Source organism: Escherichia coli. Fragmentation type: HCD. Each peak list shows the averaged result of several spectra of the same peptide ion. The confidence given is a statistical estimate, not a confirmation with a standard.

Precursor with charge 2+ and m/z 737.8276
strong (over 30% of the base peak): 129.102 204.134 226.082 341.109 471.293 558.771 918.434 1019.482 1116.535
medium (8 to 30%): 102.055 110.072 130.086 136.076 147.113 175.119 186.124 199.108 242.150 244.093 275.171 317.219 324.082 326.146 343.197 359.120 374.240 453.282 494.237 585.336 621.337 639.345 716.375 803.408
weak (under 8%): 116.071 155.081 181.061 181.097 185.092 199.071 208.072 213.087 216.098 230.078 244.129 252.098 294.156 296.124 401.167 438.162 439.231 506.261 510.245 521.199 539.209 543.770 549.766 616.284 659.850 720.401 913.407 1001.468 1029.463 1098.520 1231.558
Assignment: ENDPTN[Deamidated]SMNPGIGK - 0.99
Monoisotopic mass: 1473.6406 Da; Explained intensity: 75%; Cleavages seen: 12 of 13; Source protein: Quinone-dependent D-lactate dehydrogenase (dld, P06149)
Peak annotations: y5 at 471.293, y2 at 204.134, y9 at 918.434, y11 at 1116.535, b2-H2O at 226.082, y11(2+) at 558.771, b3-H2O at 341.109, y10 at 1019.482, y1-H2O at 129.102, y8 at 803.408, y7 at 716.375, int PT at 199.108, y6 at 585.336, y1 at 147.113, b3 at 359.120, y2-H2O at 186.124, b2 at 244.093, y3 at 317.219, a1 at 102.055, y1-NH3 at 130.086, y4 at 374.240, y11-H2O(2+) at 549.766, b5-H2O at 539.209, y12 at 1231.558, int DP-CO at 185.092, y11-H2O at 1098.520, int DP at 213.087, y12(2+) at 616.284, int ND at 230.078, int PT-H2O at 181.097, y10(2+) at 510.245, a2 at 216.098, int PG at 155.081, y10-H2O at 1001.468, int PTN[Deamidated]S at 401.167, b4-H2O at 438.162